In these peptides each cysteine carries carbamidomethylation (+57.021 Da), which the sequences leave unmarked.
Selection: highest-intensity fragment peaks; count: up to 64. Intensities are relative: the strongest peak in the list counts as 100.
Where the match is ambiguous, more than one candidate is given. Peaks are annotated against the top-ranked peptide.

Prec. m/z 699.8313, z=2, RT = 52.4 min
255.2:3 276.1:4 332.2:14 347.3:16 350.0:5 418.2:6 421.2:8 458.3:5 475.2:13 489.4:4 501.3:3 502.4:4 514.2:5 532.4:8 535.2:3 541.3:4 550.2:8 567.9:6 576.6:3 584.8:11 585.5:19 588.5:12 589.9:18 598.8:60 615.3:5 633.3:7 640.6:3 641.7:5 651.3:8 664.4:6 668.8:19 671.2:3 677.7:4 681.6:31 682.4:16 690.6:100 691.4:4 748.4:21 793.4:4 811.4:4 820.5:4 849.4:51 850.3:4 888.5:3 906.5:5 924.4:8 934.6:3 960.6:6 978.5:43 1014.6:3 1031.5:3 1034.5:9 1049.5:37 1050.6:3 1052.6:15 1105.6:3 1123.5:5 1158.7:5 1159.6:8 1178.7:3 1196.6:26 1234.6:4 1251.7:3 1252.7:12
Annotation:
  276.1 y2 +EK
  347.3 y3 +A
  475.2 y4 +Q
  588.5 y5 +L
  748.4 y6 +C
  849.4 y7 +T
  978.5 y8 +E
  1049.5 y9 +A
  1196.6 y10 +F
  598.8 y10++
  350.0 b3 +TTF
  421.2 b4 +A
  550.2 b5 +E
  651.3 b6 +T
  811.4 b7 +C
  924.4 b8 +L
  1052.6 b9 +Q
  1123.5 b10 +A
  1252.7 b11 +E
  458.3 y4-NH3
  960.6 y8-H2O
  1031.5 y9-H2O
  589.9 y10-H2O++
  332.2 b3-H2O
  532.4 b5-H2O
  633.3 b6-H2O
  793.4 b7-H2O
  906.5 b8-H2O
  1034.5 b9-H2O
  1105.6 b10-H2O
  1234.6 b11-H2O
  690.6 p-H2O++
  850.3 y7 isotope
  1050.6 y9 isotope
Call: TTFAETCLQAEK
Match confidence: almost certain
Modifications: only the fixed ones | Theoretical neutral mass: 1397.6497 Da | Precursor mass error: -1.2 ppm | Matched intensity: 74% | Cleavages seen: 10 of 11 | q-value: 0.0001 | Protein: Phosphoserine phosphatase (serB, P94512) | Location: 21-32 | Measured neutral mass: 1397.648 Da

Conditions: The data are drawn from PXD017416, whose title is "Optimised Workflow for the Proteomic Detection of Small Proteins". Source species: Bacillus subtilis subsp. subtilis str. 168. Sample details: strain: 168 trp+; material: cells; extract: trypsin digest; method: LTQ Orbitrap Elite, CID. The proteins had been digested by trypsin. Fragmentation method: CID. Low-resolution MS/MS; allow 0.5 m/z on fragment masses.